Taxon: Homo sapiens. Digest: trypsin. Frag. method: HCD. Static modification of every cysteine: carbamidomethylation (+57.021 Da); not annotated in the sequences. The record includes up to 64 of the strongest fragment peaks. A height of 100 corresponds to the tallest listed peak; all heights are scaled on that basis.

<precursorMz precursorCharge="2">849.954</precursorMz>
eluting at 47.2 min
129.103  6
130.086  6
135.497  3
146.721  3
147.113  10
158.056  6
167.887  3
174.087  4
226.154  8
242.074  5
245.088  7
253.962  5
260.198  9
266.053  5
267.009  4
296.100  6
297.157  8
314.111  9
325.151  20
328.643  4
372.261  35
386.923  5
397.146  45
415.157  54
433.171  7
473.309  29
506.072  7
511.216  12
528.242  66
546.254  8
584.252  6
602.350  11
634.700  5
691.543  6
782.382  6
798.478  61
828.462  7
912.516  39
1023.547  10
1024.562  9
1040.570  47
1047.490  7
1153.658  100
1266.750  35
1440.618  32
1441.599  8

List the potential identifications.
[Carbamyl]-NSSTIIQNPVETPKK (prob. 99%)

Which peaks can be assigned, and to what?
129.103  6 [y1-H2O]
130.086  6 [y1-NH3]
135.497  3 [n/a]
146.721  3 [n/a]
147.113  10 [y1]
158.056  6 [b1]
167.887  3 [n/a]
174.087  4 [n/a]
226.154  8 [internal PK]
242.074  5 [n/a]
245.088  7 [b2]
253.962  5 [n/a]
260.198  9 [n/a]
266.053  5 [n/a]
267.009  4 [n/a]
296.100  6 [n/a]
297.157  8 [n/a]
314.111  9 [b3-H2O]
325.151  20 [n/a]
328.643  4 [n/a]
372.261  35 [y3]
386.923  5 [n/a]
397.146  45 [n/a]
415.157  54 [b4-H2O]
433.171  7 [b4]
473.309  29 [y4]
506.072  7 [n/a]
511.216  12 [n/a]
528.242  66 [b5-H2O]
546.254  8 [b5]
584.252  6 [n/a]
602.350  11 [y5]
634.700  5 [n/a]
691.543  6 [n/a]
782.382  6 [n/a]
798.478  61 [y7]
828.462  7 [n/a]
912.516  39 [y8]
1023.547  10 [y9-NH3]
1024.562  9 [n/a]
1040.570  47 [y9]
1047.490  7 [n/a]
1153.658  100 [y10]
1266.750  35 [y11]
1440.618  32 [n/a]
1441.599  8 [n/a]

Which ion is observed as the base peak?
The ion observed at m/z 1153.658 is y10. It represents the last 10 residues (IQNPVETPKK), charge 1+.

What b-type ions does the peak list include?
b1, b2, b4 and b5.

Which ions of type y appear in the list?
y1, y3, y4, y5, y7, y8, y9, y10 and y11.

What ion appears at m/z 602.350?
m/z 602.350 = y5; the last 5 residues (ETPKK), charge 1+.